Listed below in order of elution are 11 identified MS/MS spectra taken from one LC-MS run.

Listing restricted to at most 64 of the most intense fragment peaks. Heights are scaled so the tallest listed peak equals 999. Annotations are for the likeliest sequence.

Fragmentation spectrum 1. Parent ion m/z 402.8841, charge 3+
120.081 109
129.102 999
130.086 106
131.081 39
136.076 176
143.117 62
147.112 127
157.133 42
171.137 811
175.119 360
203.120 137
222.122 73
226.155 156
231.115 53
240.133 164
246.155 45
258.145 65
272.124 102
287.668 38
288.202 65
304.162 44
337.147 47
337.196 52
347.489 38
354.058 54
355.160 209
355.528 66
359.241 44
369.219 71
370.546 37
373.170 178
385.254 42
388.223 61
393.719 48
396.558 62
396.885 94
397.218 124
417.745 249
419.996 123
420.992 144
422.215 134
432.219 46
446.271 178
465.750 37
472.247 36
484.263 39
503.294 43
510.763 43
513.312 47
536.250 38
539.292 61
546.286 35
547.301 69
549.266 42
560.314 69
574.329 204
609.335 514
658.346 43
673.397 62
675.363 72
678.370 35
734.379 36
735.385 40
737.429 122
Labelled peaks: 175.119 y1 +R | 288.202 y2 +L | 359.241 y3 +A | 446.271 y4 +S | 609.335 y5 +Y | 737.429 y6 +K | 369.219 y6^2 | 417.745 y7^2 +P | 258.145 b2 +EK | 373.170 b3 +D | 240.133 b2-H2O | 355.160 b3-H2O | 396.885 p-H2O^3 | 136.076 Y immonium | 397.218 p-H2O^3 iso1
Peptide matches:
* EKDPKYSALR, confident
Elemental formula: C53H87N15O17 | Calculated monoisotopic mass: 1205.6404 Da | Precursor mass error: -8.2 ppm | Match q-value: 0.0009 | Observed mass: 1205.630 Da | Residues whose order the peaks leave open: E1-K2

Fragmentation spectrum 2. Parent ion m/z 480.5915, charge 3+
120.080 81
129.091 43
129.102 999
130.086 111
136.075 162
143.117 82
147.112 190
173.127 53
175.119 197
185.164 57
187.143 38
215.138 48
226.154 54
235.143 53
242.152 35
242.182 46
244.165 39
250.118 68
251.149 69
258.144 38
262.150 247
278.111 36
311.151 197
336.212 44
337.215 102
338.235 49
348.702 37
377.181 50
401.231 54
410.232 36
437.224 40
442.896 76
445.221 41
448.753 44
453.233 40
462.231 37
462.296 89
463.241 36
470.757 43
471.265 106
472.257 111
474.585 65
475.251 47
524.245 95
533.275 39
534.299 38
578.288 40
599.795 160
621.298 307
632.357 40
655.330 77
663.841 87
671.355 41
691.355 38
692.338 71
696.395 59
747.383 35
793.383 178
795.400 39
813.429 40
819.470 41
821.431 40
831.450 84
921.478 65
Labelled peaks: 175.119 y1 +R | 262.150 y2 +S | 377.181 y3 +D | 524.245 y4 +F | 621.298 y5 +P | 311.151 y5^2 | 692.338 y6 +A | 793.383 y7 +T | 921.478 y8 +K | 599.795 y10^2 +NY | 663.841 y11^2 +K | 442.896 y11^3 | 242.182 b2 +IK | 819.470 b7 | 655.330 y11-NH3^2 | 401.231 b7-H2O^2 | 474.585 p-H2O^3 | 250.118 internal NY-CO | 278.111 internal NY | 534.299 internal KNYK | 120.080 F immonium | 136.075 Y immonium
Peptide matches:
* IKNYKTAPFDSR, confident
Elemental formula: C65H102N18O19 | Calculated monoisotopic mass: 1438.7569 Da | Precursor mass error: -2.9 ppm | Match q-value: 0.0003 | Observed mass: 1438.753 Da | Residues whose order the peaks leave open: N3-Y4

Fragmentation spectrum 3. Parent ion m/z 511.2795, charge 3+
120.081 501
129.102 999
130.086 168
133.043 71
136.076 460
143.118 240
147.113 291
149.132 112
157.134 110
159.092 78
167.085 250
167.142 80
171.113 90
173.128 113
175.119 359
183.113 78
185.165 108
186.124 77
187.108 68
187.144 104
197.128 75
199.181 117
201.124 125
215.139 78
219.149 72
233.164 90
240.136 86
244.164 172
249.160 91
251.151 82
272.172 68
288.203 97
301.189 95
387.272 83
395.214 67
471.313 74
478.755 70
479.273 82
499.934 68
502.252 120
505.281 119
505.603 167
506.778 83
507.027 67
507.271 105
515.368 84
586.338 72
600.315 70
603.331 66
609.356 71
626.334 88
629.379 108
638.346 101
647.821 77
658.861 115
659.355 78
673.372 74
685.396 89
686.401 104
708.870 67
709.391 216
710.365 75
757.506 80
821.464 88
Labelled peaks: 175.119 y1 +R | 387.272 y3 +LV | 515.368 y4 +K | 757.506 y6 +EL | 471.313 y8^2 +AI | 629.379 y11^2 +TNT | 686.401 y12^2 +N | 133.043 a1 | 505.281 p-H2O^3 | 505.603 p-NH3^3
Peptide matches:
* C(cam)NTNTAIELKLVR, fairly confident
Elemental formula: C64H114N20O21S | Calculated monoisotopic mass: 1530.8188 Da | Precursor mass error: -1.4 ppm | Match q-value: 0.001 | Observed mass: 1530.817 Da | Residues whose order the peaks leave open: T3-T5, A6-I7, E8-L9, L11-V12

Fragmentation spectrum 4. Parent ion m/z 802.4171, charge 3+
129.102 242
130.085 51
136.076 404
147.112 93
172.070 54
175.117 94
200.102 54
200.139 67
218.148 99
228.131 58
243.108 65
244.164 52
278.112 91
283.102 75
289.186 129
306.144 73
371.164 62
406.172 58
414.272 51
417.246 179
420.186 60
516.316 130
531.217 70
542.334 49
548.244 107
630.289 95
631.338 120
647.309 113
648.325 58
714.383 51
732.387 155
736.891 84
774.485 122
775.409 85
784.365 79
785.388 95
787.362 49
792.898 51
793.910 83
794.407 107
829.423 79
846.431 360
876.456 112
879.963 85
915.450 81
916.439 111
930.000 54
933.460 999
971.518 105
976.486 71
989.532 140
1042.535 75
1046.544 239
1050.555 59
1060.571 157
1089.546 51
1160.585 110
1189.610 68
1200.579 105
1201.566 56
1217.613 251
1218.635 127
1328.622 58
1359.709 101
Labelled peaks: 147.112 y1 +K | 218.148 y2 +A | 289.186 y3 +A | 417.246 y4 +Q | 516.316 y5 +V | 631.338 y6 +D | 732.387 y7 +T | 846.431 y8 +N | 933.460 y9 +S | 1046.544 y10 +L | 1160.585 y11 +N | 1217.613 y12 +G | 879.963 y17^2 | 1050.555 y20^2 +NQV | 306.144 b3 +AAY | 420.186 b4 +N | 548.244 b5 +Q | 647.309 b6 +V | 775.409 b7 +K | 876.456 b8 +T | 989.532 b9 +I | 1060.571 b10 +A | 1359.709 b13 +QGN | 736.891 b14^2 +L | 129.102 y1-H2O | 130.085 y1-NH3 | 200.139 y2-H2O | 714.383 y7-H2O | 915.450 y9-H2O | 916.439 y9-NH3 | 1200.579 y12-NH3 | 1328.622 y13-NH3 | 531.217 b5-NH3 | 630.289 b6-NH3 | 971.518 b9-H2O | 172.070 internal GN | 200.102 internal AQ | 228.131 internal QV | 243.108 internal NQ | 278.112 internal YN | 371.164 internal AQGN | 406.172 internal YNQ | 414.272 internal KTIA | 136.076 Y immonium
Peptide matches:
* AAYNQVKTIAQGNLSNTDVQAAK, confident
Elemental formula: C102H169N31O36 | Calculated monoisotopic mass: 2404.2347 Da | Precursor mass error: -2.2 ppm | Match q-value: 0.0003 | Observed mass: 2404.229 Da | Residues whose order the peaks leave open: A1-Y3

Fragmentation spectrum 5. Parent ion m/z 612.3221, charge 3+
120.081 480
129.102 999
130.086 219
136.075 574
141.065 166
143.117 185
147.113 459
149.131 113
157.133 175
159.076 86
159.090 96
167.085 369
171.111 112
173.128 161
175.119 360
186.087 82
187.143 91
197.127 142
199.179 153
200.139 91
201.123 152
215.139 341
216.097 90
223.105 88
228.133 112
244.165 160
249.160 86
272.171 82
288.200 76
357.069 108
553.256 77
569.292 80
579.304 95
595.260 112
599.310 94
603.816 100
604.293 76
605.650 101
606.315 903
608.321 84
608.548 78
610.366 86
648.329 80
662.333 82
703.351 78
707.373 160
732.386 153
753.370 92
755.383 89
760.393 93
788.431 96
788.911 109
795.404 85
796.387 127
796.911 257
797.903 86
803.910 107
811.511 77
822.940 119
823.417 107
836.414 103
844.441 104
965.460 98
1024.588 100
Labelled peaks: 147.113 y1 +K | 197.127 y3^2 +FV | 707.373 y6 +GEQ | 836.414 y7 +E | 965.460 y8 +E | 604.293 y10^2 +LE | 732.386 y12^2 +KK | 796.911 y13^2 +E | 795.404 b13^2 | 129.102 y1-H2O | 130.086 y1-NH3 | 844.441 y14-H2O^2 | 610.366 b5-H2O | 215.139 a2 | 606.315 p-H2O^3 | 120.081 F immonium
Peptide matches:
* EIEKKLEEEGEQFVK, fairly confident
Elemental formula: C81H131N19O29 | Calculated monoisotopic mass: 1833.9360 Da | Precursor mass error: +4.6 ppm | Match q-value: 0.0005 | Observed mass: 1833.944 Da | Residues whose order the peaks leave open: E1-I2, L6-E7, G10-Q12

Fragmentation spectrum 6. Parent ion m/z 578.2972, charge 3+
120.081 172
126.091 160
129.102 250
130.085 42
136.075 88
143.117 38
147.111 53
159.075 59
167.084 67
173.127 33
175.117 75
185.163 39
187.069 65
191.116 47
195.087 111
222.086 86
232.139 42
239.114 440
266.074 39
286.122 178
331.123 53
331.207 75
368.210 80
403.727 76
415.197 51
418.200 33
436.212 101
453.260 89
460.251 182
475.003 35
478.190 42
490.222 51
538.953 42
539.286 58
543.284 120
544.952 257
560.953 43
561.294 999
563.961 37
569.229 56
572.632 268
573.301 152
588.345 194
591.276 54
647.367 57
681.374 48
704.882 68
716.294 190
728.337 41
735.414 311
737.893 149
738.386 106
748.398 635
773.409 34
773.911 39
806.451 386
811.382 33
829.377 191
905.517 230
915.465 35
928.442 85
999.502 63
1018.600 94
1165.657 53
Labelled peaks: 175.117 y1 +R | 588.345 y5 | 735.414 y6 +F | 368.210 y6^2 | 806.451 y7 +A | 403.727 y7^2 | 905.517 y8 +V | 453.260 y8^2 | 120.081 F immonium
Peptide matches:
* QDPVSWDVAFVNISR, fairly confident
Elemental formula: C78H117N21O24 | Calculated monoisotopic mass: 1731.8580 Da | Precursor mass error: +6.8 ppm | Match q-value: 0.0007 | Observed mass: 1731.870 Da | Residues whose order the peaks leave open: Q1-D7, V11-S14
Probably mixed in: THSDQFLVAFKEVGR, charge 3, m/z 578.64; its peaks: 232.139 y2 | 239.114 b2 | 331.207 y3 | 460.251 y4 | 569.229 b5 | 716.294 b6 | 829.377 b7 | 1018.600 y9

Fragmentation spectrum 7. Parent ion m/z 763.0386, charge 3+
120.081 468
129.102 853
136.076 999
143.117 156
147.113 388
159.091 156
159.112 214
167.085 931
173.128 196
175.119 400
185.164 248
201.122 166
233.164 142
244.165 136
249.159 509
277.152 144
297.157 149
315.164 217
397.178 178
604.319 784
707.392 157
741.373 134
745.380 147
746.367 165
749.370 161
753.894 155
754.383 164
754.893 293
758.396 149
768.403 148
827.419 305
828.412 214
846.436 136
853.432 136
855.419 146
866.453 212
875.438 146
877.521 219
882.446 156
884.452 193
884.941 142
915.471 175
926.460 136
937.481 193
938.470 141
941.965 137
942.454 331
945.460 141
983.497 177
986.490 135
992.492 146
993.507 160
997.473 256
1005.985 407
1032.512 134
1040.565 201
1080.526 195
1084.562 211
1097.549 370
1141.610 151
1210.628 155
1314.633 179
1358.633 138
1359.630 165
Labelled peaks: 175.119 y1 +R | 604.319 y6 | 866.453 y8 +YV | 937.481 y9 +A | 1084.562 y10 +F | 827.419 y16^2 | 884.452 y17^2 +N | 941.965 y18^2 +D | 1005.985 y19^2 +Q | 277.152 b2 +YL | 875.438 y17-H2O^2 | 997.473 y19-NH3^2 | 249.159 a2 | 297.157 internal GEK-H2O | 315.164 internal GEK | 120.081 F immonium | 136.076 Y immonium
Peptide matches:
* YLQDNPASGEKFAYVPFGAGR, fairly confident
Elemental formula: C105H151N27O31 | Calculated monoisotopic mass: 2286.1069 Da | Precursor mass error: -5.7 ppm | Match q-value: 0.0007 | Observed mass: 2286.094 Da | Residues whose order the peaks leave open: Y1-L2, P6-K11, Y14-V15, P16-G20

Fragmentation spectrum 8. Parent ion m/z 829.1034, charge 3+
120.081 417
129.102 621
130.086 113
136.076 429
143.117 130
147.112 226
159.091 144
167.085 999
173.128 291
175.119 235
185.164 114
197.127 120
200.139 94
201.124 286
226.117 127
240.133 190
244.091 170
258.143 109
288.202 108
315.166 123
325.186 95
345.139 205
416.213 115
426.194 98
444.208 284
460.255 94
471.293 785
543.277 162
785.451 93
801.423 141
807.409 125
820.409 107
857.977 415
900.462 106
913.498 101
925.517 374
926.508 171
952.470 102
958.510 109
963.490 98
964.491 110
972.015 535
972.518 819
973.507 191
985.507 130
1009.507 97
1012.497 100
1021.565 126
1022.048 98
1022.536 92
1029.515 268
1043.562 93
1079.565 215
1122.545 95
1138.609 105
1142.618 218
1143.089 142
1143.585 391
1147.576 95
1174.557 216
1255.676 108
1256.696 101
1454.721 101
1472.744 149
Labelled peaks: 147.112 y1 +K | 471.293 y4 +PQV | 785.451 y7 +NSI | 900.462 y8 +D | 1029.515 y9 +E | 1142.618 y10 +L | 1255.676 y11 +I | 857.977 y15^2 | 972.015 y17^2 +PM | 1021.565 y18^2 +V | 1143.089 y21^2 +GAD | 201.124 b2 +VT | 258.143 b3 +G | 444.208 b5 +AD | 543.277 b6 +V | 129.102 y1-H2O | 130.086 y1-NH3 | 1012.497 y9-NH3 | 963.490 y17-NH3^2 | 240.133 b3-H2O | 426.194 b5-H2O | 173.128 a2 | 416.213 a5 | 244.091 internal GAD | 315.166 internal NSI | 325.186 internal PQV | 345.139 internal TGAD | 460.255 internal PYAK | 136.076 Y immonium | 972.518 y17^2 iso1
Peptide matches:
* VTGADVPMPYAKILEDNSIPQVK, confident
Elemental formula: C111H181N27O35S | Calculated monoisotopic mass: 2484.2934 Da | Precursor mass error: -2.0 ppm | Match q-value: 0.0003 | Observed mass: 2484.288 Da | Residues whose order the peaks leave open: V1-T2, A4-D5, P7-M8, P9-K12, N17-I19, P20-V22

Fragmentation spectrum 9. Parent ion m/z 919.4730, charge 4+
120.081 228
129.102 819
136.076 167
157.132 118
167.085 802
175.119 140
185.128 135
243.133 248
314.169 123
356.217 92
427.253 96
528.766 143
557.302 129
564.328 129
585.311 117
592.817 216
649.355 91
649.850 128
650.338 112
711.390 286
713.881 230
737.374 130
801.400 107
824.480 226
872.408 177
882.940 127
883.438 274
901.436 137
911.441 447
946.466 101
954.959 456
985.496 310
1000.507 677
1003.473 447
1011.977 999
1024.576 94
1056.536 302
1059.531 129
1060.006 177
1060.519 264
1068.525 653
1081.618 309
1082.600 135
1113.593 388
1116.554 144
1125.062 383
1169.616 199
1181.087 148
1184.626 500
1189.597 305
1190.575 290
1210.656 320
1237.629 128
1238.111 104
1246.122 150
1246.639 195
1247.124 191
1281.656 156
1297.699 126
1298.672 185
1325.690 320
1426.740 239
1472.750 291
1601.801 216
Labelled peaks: 175.119 y1 +R | 564.328 y4 +NKF | 711.390 y5 +F | 824.480 y6 +I | 1024.576 y8 +SI | 1081.618 y9 +G | 1210.656 y10 +E | 1325.690 y11 +D | 1472.750 y12 +F | 1601.801 y13 +E | 801.400 y13^2 | 882.940 y14^2 +Y | 911.441 y15^2 +G | 954.959 y16^2 +S | 1011.977 y17^2 +N | 1068.525 y18^2 +L | 1125.062 y19^2 +L | 1189.597 y20^2 +E | 1246.122 y21^2 +L | 1281.656 y22^2 +A | 901.436 b9 | 1000.507 b10 +V | 1113.593 b11 +I | 557.302 b11^2 | 1184.626 b12 +A | 592.817 b12^2 | 1297.699 b13 +L | 649.355 b13^2 | 1426.740 b14 +E | 713.881 b14^2 | 1003.473 y17-NH3^2 | 1059.531 y18-H2O^2 | 1060.006 y18-NH3^2 | 1116.554 y19-NH3^2 | 1181.087 y20-NH3^2 | 1237.629 y21-NH3^2 | 883.438 b9-H2O | 157.132 internal IA-CO | 185.128 internal IA | 243.133 internal LE | 314.169 internal ALE | 356.217 internal LEL | 427.253 internal IALE | 120.081 F immonium | 136.076 Y immonium | 649.850 b13^2 iso1
Peptide matches:
* KPPTFGDASVIALELLNSGYEFDEGSIIFNKFR, confident
Elemental formula: C170H256N40O51 | Calculated monoisotopic mass: 3673.8668 Da | Precursor mass error: -1.1 ppm | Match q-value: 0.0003 | Observed mass: 3673.863 Da | Residues whose order the peaks leave open: K1-S9, S26-I27, N30-F32

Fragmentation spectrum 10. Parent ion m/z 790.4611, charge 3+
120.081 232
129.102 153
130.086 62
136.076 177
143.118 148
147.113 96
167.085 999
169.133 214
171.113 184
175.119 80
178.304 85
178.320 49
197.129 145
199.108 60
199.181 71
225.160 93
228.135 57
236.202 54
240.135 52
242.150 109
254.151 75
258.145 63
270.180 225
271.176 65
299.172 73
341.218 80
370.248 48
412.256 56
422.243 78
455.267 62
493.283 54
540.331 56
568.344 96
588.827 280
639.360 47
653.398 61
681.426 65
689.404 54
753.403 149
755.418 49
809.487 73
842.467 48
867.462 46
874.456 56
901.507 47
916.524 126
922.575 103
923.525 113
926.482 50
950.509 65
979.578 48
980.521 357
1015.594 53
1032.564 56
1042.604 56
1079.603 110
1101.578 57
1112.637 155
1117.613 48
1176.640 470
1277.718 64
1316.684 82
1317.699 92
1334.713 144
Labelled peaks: 147.113 y1 +K | 422.243 y3 +FQ | 493.283 y4 +A | 753.403 y6 +LM(ox) | 980.521 y9 +GGL | 1079.603 y10 +V | 1176.640 y11 +P | 588.827 y11^2 | 639.360 y12^2 +T | 1334.713 y13 +G | 901.507 y18^2 | 171.113 b2 +GL | 270.180 b3 +V | 341.218 b4 +A | 455.267 b6 +GG | 568.344 b7 +I | 681.426 b8 +I | 809.487 b10 +GA | 922.575 b11 +L | 129.102 y1-H2O | 130.086 y1-NH3 | 258.145 y2-NH3 | 916.524 y9-CH4SO | 1015.594 y10-CH4SO | 1316.684 y13-H2O | 1317.699 y13-NH3 | 143.118 a2 | 169.133 internal PV-CO | 197.129 internal PV | 199.108 internal TP | 228.135 internal VAG | 242.150 internal IGA | 254.151 internal PVG | 299.172 internal AGGI | 120.081 F immonium
Peptide matches:
* GLVAGGIIGALLGTPVGGLLM(ox)AFQK, confident
Elemental formula: C109H185N27O29S | Calculated monoisotopic mass: 2368.3552 Da | Precursor mass error: +2.6 ppm | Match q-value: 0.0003 | Observed mass: 2368.361 Da | Residues whose order the peaks leave open: G1-L2, G9-A10, G17-L19, L20-M21, F23-Q24

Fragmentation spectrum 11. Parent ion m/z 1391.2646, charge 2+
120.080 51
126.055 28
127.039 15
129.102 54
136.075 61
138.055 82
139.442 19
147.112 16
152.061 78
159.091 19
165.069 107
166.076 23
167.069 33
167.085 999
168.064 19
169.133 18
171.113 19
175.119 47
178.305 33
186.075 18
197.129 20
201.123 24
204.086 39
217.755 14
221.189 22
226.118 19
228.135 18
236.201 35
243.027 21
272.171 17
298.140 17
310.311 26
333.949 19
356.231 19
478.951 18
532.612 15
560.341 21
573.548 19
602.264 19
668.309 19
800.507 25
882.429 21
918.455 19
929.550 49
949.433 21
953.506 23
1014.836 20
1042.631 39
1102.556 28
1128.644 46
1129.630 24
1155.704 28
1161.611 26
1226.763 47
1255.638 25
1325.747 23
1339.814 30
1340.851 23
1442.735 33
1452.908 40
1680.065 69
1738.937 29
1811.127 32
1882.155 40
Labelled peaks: 175.119 y1 +R | 800.507 y8 | 929.550 y9 +E | 1042.631 y10 +I | 1155.704 y11 +L | 1226.763 y12 +A | 1339.814 y13 +L | 1452.908 y14 +L | 1680.065 y17 +GGI | 1811.127 y18 +M | 1882.155 y19 +A | 1442.735 b16 | 1325.747 y28-NH3^2 | 668.309 b7-NH3 | 882.429 b10-H2O
Peptide matches:
* NGPVAM(ox)VGSAAMGGILLALIEGAGILLTR, fairly confident
Elemental formula: C122H213N33O36S2 | Calculated monoisotopic mass: 2780.5292 Da | Precursor mass error: -5.2 ppm | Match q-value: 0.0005 | Observed mass: 2780.515 Da | Residues whose order the peaks leave open: N1-A10, G13-I15, G22-T28

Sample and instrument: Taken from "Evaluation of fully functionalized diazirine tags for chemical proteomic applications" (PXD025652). Sample species: Homo sapiens. Digestion protease: trypsin. Fragmentation was carried out by HCD, with Orbitrap Fusion Lumos as the instrument.